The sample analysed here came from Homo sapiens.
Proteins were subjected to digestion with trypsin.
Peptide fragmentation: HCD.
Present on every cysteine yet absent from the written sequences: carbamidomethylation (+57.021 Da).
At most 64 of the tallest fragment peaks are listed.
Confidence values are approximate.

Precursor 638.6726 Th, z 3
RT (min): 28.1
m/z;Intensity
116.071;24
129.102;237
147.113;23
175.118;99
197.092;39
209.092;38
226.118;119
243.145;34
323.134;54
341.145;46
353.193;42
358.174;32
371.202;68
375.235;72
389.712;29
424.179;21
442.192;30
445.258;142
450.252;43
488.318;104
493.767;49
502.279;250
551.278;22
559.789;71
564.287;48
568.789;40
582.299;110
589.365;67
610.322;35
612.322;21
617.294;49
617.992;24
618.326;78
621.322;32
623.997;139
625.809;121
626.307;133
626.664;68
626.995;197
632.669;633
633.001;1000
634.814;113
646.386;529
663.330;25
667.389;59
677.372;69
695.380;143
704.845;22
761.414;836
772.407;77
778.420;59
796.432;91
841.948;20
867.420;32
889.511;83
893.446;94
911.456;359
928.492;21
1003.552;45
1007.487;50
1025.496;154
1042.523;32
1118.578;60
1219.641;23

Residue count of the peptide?
The peptide is 17 residues long.

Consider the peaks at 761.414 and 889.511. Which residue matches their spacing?
Observed difference: 128.097. Matching residue: lysine (K). Residue mass: 128.095.

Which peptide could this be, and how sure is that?
1. [Acetyl]-TARPNITDNKDGTITVR: near certain

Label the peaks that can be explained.
175.118 → y(1)
375.235 → y(3)
488.318 → y(4)
589.365 → y(5)
646.386 → y(6)
761.414 → y(7)
889.511 → y(8)
445.258 → y(8)^2
1003.552 → y(9)
502.279 → y(9)^2
1118.578 → y(10)
559.789 → y(10)^2
610.322 → y(11)^2
772.407 → y(14)^2
371.202 → b(3)
582.299 → b(5)
695.380 → b(6)
796.432 → b(7)
911.456 → b(8)
1025.496 → b(9)
634.814 → b(11)^2
663.330 → b(12)^2
493.767 → y(9)-NH3^2
551.278 → y(10)-NH3^2
841.948 → y(15)-NH3^2
197.092 → b(2)-H2O
353.193 → b(3)-H2O
226.118 → b(4)-NH3^2
564.287 → b(5)-H2O
677.372 → b(6)-H2O
778.420 → b(7)-H2O
389.712 → b(7)-H2O^2
893.446 → b(8)-H2O
1007.487 → b(9)-H2O
568.789 → b(10)-NH3^2
625.809 → b(11)-H2O^2
626.307 → b(11)-NH3^2
704.845 → b(13)-H2O^2
116.071 → a(1)
667.389 → a(6)
632.669 → precursor-H2O^3
633.001 → precursor-NH3^3
243.145 → int NK
358.174 → int DNK

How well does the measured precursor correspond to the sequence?
Taking 638.6728 as the calculated m/z, the error equals -0.4 ppm.

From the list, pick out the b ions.
b3, b5, b6, b7, b8, b9, b11 and b12.

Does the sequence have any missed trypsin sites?
Cleavage was missed after K10, for a total of 1.